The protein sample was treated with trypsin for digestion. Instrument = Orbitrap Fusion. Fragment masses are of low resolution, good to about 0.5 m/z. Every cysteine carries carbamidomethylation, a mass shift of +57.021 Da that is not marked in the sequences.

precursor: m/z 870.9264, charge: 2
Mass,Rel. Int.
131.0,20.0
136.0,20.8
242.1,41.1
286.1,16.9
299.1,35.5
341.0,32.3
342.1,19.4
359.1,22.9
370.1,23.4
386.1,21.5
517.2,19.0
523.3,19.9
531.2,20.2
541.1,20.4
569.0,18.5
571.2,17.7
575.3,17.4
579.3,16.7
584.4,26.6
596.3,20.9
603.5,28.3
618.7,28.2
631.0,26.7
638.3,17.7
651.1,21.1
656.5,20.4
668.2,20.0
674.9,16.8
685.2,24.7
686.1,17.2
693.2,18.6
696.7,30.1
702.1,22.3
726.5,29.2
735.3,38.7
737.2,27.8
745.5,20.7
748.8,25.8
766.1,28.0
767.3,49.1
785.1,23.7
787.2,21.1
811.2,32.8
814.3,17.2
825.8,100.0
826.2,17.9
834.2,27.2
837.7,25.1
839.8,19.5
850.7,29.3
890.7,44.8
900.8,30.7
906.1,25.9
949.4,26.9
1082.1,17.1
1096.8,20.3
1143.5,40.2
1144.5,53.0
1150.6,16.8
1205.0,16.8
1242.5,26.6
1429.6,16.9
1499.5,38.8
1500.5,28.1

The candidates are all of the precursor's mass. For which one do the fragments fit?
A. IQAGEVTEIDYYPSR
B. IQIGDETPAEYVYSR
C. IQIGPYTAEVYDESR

Option A, IQAGEVTEIDYYPSR.

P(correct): 0.98
Fragment assignments: 359.1 [y3], 685.2 [y5], 1143.5 [y9], 1242.5 [y10], 1499.5 [y13], 814.3 [y14^2], 242.1 [b2], 370.1 [b4], 668.2 [y5-NH3], 811.2 [b8-NH3], 136.0 [imm Y], 1500.5 [y13+i]